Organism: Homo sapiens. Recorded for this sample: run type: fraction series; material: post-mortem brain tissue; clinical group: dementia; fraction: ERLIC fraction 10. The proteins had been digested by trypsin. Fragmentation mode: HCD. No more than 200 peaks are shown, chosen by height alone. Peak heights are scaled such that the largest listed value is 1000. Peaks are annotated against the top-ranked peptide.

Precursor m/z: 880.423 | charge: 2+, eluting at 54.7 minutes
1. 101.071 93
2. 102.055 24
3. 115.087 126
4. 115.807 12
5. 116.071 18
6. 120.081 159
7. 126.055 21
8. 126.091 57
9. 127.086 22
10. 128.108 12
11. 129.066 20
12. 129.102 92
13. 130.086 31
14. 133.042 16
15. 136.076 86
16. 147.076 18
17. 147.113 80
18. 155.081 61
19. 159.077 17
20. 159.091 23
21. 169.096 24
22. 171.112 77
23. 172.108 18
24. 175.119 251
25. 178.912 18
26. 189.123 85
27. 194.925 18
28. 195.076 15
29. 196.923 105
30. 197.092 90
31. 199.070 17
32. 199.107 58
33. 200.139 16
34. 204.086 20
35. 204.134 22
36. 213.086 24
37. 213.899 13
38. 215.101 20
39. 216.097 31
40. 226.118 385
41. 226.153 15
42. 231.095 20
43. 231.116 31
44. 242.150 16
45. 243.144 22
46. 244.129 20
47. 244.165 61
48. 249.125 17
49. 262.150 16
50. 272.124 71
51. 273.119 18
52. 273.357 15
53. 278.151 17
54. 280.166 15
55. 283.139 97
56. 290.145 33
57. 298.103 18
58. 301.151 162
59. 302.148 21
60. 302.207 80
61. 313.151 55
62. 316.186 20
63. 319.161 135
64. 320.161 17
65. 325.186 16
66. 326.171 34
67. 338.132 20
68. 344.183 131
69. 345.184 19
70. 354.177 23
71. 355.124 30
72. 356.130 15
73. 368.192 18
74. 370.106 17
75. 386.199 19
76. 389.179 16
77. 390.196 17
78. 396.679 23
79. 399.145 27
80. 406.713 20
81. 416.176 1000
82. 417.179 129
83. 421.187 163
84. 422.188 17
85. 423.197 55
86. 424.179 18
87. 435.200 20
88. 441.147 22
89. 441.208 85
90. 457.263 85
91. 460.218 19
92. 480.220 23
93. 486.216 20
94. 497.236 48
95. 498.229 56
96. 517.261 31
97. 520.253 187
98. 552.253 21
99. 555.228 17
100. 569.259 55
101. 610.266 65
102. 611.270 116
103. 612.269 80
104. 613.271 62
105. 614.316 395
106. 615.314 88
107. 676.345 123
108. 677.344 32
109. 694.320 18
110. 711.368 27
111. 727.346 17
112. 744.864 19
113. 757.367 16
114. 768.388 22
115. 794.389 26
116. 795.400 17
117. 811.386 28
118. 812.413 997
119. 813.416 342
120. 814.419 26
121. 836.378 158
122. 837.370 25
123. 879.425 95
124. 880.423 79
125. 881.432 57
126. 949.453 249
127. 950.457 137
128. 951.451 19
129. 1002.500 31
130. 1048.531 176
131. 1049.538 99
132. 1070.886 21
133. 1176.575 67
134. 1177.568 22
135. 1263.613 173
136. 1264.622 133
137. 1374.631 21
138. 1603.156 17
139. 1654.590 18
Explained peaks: 175.119 (y1), 290.145 (y2), 421.187 (y3), 520.253 (y4), 676.345 (y6), 836.378 (y7), 949.453 (y8), 1048.531 (y9), 1176.575 (y10), 1263.613 (y11), 744.864 (y13^2), 215.101 (b2), 272.124 (b3), 497.236 (b5), 811.386 (b8), 273.119 (y2-17), 1374.631 (y12-17), 197.092 (b2-18), 694.320 (b7-18), 116.071 (a1), 244.129 (a3), 880.423 (parent^2), 226.118 (AGP internal), 283.139 (GPQ internal), 313.151 (PQS internal), 354.177 (AGPQ internal), 441.208 (PQSQ internal), 101.071 (imm Q), 133.042 (imm C(cam)), 422.188 (y3 M+1), 677.344 (y6 M+1), 950.457 (y8 M+1), 1049.538 (y9 M+1), 1177.568 (y10 M+1), 1264.622 (y11 M+1)
Proposed peptides:
1) (+42.01)-TAGPQSQVLC(+57.02)GVVMDR 0.99
Modified residues: acetylation on the N-terminus and carbamidomethylation on C10; Elemental formula: C72H122N22O25S2; Theoretical neutral mass: 1758.8393 Da; Matched intensity: 33%; From protein: Alpha-adducin (ADD1, P35611); Taxon: Homo sapiens; Observed mass: 1758.831 Da; Stretches of unproven order: T1-A2, P4-Q5, G11-V12